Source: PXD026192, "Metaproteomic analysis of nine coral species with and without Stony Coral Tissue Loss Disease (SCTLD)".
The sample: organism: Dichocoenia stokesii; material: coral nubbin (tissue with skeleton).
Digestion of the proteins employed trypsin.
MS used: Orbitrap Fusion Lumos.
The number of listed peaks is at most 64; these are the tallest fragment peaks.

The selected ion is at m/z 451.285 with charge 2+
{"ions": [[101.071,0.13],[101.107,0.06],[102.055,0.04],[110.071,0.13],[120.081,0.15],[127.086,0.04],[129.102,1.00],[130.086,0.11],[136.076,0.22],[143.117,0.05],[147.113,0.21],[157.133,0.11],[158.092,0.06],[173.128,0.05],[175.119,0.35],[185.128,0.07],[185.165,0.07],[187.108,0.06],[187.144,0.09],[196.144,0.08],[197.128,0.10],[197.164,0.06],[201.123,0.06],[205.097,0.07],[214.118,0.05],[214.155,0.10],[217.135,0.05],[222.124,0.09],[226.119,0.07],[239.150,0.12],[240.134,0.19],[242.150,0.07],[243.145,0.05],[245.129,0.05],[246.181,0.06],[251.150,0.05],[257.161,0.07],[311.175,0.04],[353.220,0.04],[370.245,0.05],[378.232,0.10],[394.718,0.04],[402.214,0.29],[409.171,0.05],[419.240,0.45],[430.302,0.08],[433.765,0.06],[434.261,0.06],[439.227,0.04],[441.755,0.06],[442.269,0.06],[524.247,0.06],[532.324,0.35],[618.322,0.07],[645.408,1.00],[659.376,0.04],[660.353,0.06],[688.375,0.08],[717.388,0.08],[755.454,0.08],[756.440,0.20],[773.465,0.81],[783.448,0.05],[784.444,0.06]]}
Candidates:
  KQIIPFR (near certain, 99%)
Mods: none
Chemical formula: C43H72N12O9
Monoisotopic mass: 900.5545 Da
Explained intensity: 53%
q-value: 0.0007
Marked peaks: Imm-Q at 101.071, a1+ at 101.107, Imm-F at 120.081, y1-NH3+ at 158.092, y1+ at 175.119, int QI-CO at 214.155, int PF-CO at 217.135, b2-H2O+ at 239.150, b2-NH3+ at 240.134, int QI at 242.150, int PF at 245.129, b2+ at 257.161, b3-NH3+ at 353.220, b3+ at 370.245, y3-NH3+ at 402.214, y3+ at 419.240, y4+ at 532.324, y5+ at 645.408, y6-NH3+ at 756.440, y6+ at 773.465